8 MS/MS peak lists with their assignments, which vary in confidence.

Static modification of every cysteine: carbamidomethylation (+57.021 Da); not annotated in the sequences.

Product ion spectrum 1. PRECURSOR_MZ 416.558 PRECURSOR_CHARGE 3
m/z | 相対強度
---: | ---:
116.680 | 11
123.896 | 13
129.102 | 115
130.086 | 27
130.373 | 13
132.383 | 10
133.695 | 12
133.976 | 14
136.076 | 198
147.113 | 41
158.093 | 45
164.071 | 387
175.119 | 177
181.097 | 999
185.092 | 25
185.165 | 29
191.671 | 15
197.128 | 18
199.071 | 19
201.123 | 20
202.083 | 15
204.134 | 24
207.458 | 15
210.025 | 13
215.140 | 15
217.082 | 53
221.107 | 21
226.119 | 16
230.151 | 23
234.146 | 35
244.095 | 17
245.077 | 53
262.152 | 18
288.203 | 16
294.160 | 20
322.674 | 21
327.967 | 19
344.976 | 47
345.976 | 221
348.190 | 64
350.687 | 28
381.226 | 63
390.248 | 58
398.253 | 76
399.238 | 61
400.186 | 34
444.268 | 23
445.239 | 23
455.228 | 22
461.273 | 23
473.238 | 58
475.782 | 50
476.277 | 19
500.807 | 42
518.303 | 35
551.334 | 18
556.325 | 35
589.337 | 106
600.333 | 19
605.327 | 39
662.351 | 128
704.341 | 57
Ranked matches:
#1 TKNEIGGSLNSK, probability 0.90
Cleavages seen: 9 of 11 | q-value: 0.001 | Source protein: RE24907p (Saf-B, Q8IGV1) | Position in protein: 437-448
Ions assigned: [(129.102, "y1-18"), (130.086, "y1-17"), (147.113, "y1"), (230.151, "b2"), (234.146, "y2"), (294.160, "y6-18^2"), (322.674, "y7-18^2"), (348.190, "y3"), (350.687, "b7^2"), (445.239, "a4"), (455.228, "b4-18"), (461.273, "y4"), (473.238, "b4"), (605.327, "y6"), (662.351, "y7")]

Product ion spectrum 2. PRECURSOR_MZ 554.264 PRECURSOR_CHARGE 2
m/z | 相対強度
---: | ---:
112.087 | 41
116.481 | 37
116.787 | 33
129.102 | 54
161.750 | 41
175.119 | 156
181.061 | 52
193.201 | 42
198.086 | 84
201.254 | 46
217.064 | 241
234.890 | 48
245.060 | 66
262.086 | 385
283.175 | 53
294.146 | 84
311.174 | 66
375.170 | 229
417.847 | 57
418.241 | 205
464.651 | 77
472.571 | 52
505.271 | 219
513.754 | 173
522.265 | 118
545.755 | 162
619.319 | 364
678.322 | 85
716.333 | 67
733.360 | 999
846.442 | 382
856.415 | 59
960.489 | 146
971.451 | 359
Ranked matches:
#1 M(ox)NLNNSGSVR, probability 0.99
Cleavages seen: 7 of 9 | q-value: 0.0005 | Source protein: LD23647p (Dmel\CG5787, Q9VK59) | Position in protein: 464-473
Ions assigned: [(112.087, "imm(R-17)"), (175.119, "y1"), (198.086, "b2-64"), (245.060, "b2-17"), (262.086, "b2"), (311.174, "b3-64"), (375.170, "b3"), (418.241, "y4"), (505.271, "y5"), (522.265, "parent-64^2"), (545.755, "parent-17^2"), (619.319, "y6"), (716.333, "y7-17"), (733.360, "y7"), (846.442, "y8"), (960.489, "y9")]

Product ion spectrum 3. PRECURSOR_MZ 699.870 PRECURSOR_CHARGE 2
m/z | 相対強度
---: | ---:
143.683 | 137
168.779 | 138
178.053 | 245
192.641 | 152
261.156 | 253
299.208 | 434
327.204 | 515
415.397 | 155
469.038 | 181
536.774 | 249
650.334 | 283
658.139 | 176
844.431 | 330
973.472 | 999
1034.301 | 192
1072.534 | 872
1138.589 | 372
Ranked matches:
#1 VGGIVETNRPDNK, probability 0.90
Cleavages seen: 5 of 12 | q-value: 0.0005 | Source protein: 26S proteasome non-ATPase regulatory subunit 6 (Rpn7, Q9V3G7) | Position in protein: 350-362
Ions assigned: [(261.156, "y2"), (299.208, "a4"), (327.204, "b4"), (536.774, "y9^2"), (650.334, "y12^2"), (844.431, "y7"), (973.472, "y8"), (1072.534, "y9"), (1138.589, "b11")]

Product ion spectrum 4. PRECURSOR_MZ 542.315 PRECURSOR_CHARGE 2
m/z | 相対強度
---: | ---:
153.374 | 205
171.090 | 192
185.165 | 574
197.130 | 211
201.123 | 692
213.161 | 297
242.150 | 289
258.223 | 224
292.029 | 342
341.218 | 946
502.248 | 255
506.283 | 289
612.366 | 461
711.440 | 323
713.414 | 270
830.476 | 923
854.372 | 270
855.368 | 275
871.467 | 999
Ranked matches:
#1 VLCVSALPPK, probability 0.90
Cleavages seen: 4 of 9 | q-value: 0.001 | Source protein: RNA-binding protein spenito (nito, Q7KMJ6) | Position in protein: 100-109
Ions assigned: [(185.165, "a2"), (213.161, "b2"), (341.218, "y3"), (612.366, "y6"), (711.440, "y7"), (871.467, "y8")]

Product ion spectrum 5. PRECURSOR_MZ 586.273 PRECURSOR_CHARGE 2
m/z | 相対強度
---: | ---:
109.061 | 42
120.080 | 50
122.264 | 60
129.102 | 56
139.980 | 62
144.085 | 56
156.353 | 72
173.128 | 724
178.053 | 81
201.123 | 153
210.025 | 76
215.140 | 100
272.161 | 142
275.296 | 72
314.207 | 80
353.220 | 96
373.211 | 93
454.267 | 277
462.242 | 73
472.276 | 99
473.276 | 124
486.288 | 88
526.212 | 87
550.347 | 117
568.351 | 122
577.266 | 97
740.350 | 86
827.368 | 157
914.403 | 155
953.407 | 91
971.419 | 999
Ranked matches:
#1 SLGSSYDWTR, probability 0.99
Cleavages seen: 6 of 9 | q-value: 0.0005
Ions assigned: [(173.128, "a2"), (201.123, "b2"), (462.242, "y3"), (577.266, "y4"), (740.350, "y5"), (827.368, "y6"), (914.403, "y7"), (953.407, "y8-18"), (971.419, "y8")]

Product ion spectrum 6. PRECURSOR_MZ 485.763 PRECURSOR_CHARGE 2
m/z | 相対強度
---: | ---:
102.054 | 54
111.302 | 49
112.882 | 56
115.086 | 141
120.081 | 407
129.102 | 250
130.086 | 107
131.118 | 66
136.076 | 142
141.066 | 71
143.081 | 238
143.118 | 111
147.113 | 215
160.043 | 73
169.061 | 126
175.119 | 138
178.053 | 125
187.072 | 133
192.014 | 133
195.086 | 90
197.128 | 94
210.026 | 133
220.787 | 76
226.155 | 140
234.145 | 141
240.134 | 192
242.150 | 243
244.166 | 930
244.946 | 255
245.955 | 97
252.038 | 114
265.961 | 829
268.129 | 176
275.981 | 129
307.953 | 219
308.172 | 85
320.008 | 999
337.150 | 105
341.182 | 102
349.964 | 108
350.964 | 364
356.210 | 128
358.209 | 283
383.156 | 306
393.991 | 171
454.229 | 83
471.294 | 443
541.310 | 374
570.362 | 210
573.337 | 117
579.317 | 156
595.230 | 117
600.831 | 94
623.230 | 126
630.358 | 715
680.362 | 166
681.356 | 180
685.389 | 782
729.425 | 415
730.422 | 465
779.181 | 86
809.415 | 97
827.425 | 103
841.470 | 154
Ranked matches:
#1 EGVDVINPK, probability 0.99
Cleavages seen: 7 of 8 | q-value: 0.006 | Source protein: Queuosine 5'-phosphate N-glycosylase/hydrolase (Dmel\CG9752, Q9W2I2) | Position in protein: 112-120
Ions assigned: [(102.054, "a1"), (129.102, "y1-18"), (130.086, "y1-17"), (147.113, "y1"), (169.061, "b2-18"), (187.072, "b2"), (226.155, "y2-18"), (244.166, "y2"), (268.129, "b3-18"), (341.182, "y3-17"), (358.209, "y3"), (383.156, "b4-18"), (471.294, "y4"), (570.362, "y5"), (685.389, "y6")]

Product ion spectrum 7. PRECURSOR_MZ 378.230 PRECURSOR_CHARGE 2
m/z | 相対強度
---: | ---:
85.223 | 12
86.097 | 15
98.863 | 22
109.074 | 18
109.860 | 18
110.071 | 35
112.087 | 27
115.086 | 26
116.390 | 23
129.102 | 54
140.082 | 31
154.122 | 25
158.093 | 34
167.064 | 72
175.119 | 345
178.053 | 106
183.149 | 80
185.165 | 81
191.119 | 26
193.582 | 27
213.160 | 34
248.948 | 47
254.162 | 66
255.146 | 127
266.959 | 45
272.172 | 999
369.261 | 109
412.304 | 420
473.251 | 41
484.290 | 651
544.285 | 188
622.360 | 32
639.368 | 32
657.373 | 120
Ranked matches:
#1 GINKAPR, probability 0.50
Ions assigned: [(86.097, "imm(L/I)"), (112.087, "imm(R-17)"), (158.093, "y1-17"), (175.119, "y1"), (254.162, "y2-18"), (255.146, "y2-17"), (272.172, "y2"), (484.290, "b5")]

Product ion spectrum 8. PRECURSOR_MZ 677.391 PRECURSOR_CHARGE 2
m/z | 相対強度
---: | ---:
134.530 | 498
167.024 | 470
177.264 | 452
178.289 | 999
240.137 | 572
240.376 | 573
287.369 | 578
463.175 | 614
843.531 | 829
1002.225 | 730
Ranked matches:
#1 (pyro)-QKEAAGVISLLNK, probability 0.60
Ions assigned: [(240.137, "b2"), (843.531, "y8")]

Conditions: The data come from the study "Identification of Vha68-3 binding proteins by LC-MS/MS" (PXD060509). Sample origin: Drosophila melanogaster. Digested with trypsin. The mass spectrometer was Orbitrap Fusion Lumos. Where isotope peaks gave a fragment's charge, it was converted to its singly charged m/z.